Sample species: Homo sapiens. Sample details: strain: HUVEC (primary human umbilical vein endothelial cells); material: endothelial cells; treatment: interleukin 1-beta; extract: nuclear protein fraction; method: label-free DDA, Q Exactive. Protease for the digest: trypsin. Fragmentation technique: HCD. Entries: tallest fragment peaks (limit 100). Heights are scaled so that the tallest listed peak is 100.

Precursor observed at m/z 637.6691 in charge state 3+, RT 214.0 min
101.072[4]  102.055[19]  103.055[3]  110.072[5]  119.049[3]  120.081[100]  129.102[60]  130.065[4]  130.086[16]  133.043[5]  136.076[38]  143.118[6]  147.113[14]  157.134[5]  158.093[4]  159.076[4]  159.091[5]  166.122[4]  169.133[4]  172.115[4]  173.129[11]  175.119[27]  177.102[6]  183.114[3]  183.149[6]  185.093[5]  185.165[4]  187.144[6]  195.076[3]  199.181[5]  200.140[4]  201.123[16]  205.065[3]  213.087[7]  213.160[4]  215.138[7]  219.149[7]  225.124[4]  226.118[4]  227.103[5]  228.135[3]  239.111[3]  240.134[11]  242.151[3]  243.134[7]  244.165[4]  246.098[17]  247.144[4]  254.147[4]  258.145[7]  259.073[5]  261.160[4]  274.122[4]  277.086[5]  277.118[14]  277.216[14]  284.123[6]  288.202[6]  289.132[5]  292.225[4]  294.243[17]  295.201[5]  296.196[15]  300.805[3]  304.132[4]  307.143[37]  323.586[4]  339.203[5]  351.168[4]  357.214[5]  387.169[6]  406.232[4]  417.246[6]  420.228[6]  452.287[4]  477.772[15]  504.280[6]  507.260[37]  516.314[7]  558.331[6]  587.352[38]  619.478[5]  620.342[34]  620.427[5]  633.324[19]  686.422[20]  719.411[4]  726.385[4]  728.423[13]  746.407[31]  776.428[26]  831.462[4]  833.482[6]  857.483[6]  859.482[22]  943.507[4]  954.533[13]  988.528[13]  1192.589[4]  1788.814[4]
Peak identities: {"147.113": "y1 +K", "307.143": "y2 +C(cam)", "420.228": "y3 +L", "507.260": "y4 +S", "620.342": "y5 +L", "719.411": "y6 +V", "776.428": "y7 +G", "258.145": "b2 +KE", "357.214": "b3 +V", "504.280": "b4 +F", "633.324": "b5 +E", "746.407": "b6 +L", "859.482": "b7 +L", "988.528": "b8 +E", "1192.589": "b10 +M(ox)G", "129.102": "y1-H2O", "130.086": "y1-NH3", "289.132": "y2-H2O", "240.134": "b2-H2O", "339.203": "b3-H2O", "304.132": "internal M(ox)GV", "102.055": "imm. E", "120.081": "imm. F", "133.043": "imm. C(cam)"}
What it could be:
1) KEVFELLEM(ox)GVLSLC(cam)K [confident]
Modified residues: oxidation on M9 and carbamidomethylation on C15 | Molecular formula: C85H143N19O26S2 | Calculated monoisotopic mass: 1909.9893 Da | Bond coverage: 14 of 15 | Taxon: Homo sapiens | Measured neutral mass: 1909.985 Da